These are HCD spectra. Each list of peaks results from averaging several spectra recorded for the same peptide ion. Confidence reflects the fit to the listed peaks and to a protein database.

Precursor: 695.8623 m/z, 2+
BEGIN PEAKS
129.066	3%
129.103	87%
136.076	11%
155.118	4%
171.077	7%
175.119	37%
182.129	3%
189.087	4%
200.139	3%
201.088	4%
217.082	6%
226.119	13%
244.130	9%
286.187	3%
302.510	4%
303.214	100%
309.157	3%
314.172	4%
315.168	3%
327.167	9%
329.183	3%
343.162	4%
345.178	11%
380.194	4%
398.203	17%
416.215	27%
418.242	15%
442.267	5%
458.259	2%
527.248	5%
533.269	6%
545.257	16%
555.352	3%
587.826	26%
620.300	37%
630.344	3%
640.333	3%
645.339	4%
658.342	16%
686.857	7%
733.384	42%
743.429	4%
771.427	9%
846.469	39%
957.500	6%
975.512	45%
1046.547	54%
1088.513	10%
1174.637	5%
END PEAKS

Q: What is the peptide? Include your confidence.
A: TDKAELISDDKR
Assignment confidence: firm, 99%
Other candidates: -

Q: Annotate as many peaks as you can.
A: 175.119 = y1; 189.087 = a2; 200.139 = KA internal; 201.088 = AE internal; 217.082 = b2; 244.130 = DK internal; 286.187 = y2-NH3; 303.214 = y2; 314.172 = AEL internal; 315.168 = DKA internal; 327.167 = b3-H2O; 329.183 = KAE internal; 345.178 = b3; 398.203 = b4-H2O; 416.215 = b4; 418.242 = y3; 442.267 = KAEL internal; 527.248 = b5-H2O; 533.269 = y4; 545.257 = b5; 587.826 = y10²⁺; 620.300 = y5; 630.344 = a6; 640.333 = b6-H2O; 645.339 = y11²⁺; 658.342 = b6; 686.857 = precursor-H2O²⁺; 733.384 = y6; 743.429 = a7; 771.427 = b7; 846.469 = y7; 957.500 = y8-H2O; 975.512 = y8; 1046.547 = y9; 1088.513 = b10; 1174.637 = y10